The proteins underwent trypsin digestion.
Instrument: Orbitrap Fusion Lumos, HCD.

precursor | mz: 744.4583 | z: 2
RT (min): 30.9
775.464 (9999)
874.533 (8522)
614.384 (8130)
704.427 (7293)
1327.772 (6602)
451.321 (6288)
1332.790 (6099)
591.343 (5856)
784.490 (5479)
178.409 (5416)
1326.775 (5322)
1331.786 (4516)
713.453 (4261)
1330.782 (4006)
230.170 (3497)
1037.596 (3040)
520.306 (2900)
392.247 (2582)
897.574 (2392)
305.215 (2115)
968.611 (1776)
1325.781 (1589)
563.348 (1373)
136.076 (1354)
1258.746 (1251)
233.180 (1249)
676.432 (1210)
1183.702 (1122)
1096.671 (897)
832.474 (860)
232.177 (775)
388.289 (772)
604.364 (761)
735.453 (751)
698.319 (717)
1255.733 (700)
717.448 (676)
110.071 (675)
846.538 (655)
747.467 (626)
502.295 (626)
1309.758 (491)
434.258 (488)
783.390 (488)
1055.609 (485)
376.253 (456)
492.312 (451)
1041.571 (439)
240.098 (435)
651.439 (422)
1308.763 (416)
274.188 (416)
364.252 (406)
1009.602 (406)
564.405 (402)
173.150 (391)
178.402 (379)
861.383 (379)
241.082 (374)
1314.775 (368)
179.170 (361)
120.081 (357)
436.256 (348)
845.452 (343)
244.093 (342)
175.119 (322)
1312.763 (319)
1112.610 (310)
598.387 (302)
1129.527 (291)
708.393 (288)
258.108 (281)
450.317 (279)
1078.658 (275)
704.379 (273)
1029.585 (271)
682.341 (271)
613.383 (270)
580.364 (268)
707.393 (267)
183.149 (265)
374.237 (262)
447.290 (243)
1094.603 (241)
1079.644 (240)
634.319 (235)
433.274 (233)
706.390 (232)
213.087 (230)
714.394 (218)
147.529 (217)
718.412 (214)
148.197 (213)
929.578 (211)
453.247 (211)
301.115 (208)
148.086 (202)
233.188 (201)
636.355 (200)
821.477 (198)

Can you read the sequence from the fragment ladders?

The precursor is at m/z 744.4583, its charge is 2+, and its neutral mass is 1486.902 Da.

y series, C-terminal end first, starting from the mass of water plus a proton (19.018):
y1 451.321: +432.303 = K(+304.21)
y2 614.384: +163.063 = Y
y3 713.453: +99.069 = V
y4 784.490: +71.037 = A
y5 897.574: +113.084 = L/I
y6 968.611: +71.037 = A
y7 1096.671: +128.060 = Q
Gap from the last y ion to MH+: 391.24 = S with the terminal +304.21

In the b series, reading runs from the N-terminus and begins at a proton (1.007):
b1 392.247: +391.240 = S with the terminal +304.21
b2 520.306: +128.059 = Q
b3 591.343: +71.037 = A
b4 704.427: +113.084 = L/I
b5 775.464: +71.037 = A
b6 874.533: +99.069 = V
b7 1037.596: +163.063 = Y
Interval from the last b ion to the full peptide (MH+ less H2O): 432.30 = K(+304.21)

The assignment is [TMTpro]-SQALAVYK[TMTpro], and calculation gives its mass as 1486.900 Da. Note that the steps do not separate L from I.

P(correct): 99%
Matched peaks: 451.32 (y1 +K[TMTpro]), 614.38 (y2 +Y), 713.45 (y3 +V), 784.49 (y4 +A), 897.57 (y5 +L), 968.61 (y6 +A), 1096.67 (y7 +Q), 392.25 (b1 +[TMTpro]-S), 520.31 (b2 +Q), 591.34 (b3 +A), 704.43 (b4 +L), 775.46 (b5 +A), 874.53 (b6 +V), 1037.60 (b7 +Y), 1079.64 (y7-NH3), 502.30 (b2-H2O), 364.25 (a1), 492.31 (a2), 563.35 (a3), 676.43 (a4), 747.47 (a5), 846.54 (a6), 1009.60 (a7), 735.45 (precursor-H2O(2+)), 136.08 (Y immonium), 305.22 (cleaved tag)